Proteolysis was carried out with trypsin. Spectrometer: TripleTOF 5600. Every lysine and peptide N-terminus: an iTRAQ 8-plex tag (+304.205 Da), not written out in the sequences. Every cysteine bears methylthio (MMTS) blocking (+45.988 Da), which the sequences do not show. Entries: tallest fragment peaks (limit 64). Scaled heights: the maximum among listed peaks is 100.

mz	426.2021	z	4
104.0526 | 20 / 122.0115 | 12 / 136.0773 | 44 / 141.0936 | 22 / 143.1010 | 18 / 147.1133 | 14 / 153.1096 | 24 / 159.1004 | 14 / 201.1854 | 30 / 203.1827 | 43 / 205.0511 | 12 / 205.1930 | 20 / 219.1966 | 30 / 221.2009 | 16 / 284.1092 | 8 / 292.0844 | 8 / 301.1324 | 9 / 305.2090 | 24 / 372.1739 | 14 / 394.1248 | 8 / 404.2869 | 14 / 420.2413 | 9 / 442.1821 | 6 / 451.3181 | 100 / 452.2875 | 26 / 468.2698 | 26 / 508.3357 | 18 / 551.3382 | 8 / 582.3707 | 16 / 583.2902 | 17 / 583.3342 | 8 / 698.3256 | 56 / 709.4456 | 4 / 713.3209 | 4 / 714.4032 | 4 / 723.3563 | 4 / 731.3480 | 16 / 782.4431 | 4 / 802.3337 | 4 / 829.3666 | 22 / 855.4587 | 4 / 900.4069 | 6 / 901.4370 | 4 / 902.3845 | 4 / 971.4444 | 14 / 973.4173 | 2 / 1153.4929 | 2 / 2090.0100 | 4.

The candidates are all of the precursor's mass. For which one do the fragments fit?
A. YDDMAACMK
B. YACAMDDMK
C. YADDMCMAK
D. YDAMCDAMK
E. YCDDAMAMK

Answer: A (YDDMAACMK). The matched b and y ions number 7 for A, 2 for B, 3 for C, 2 for D and 3 for E.

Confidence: 99%
Fragment ions: M immonium at 104.05 | Y immonium at 136.08 | intact tag at 305.21 | y1 at 451.32 | b1 at 468.27 | b3 at 698.33 | y3 at 731.35 | b4 at 829.37 | b5 at 900.41 | b6 at 971.44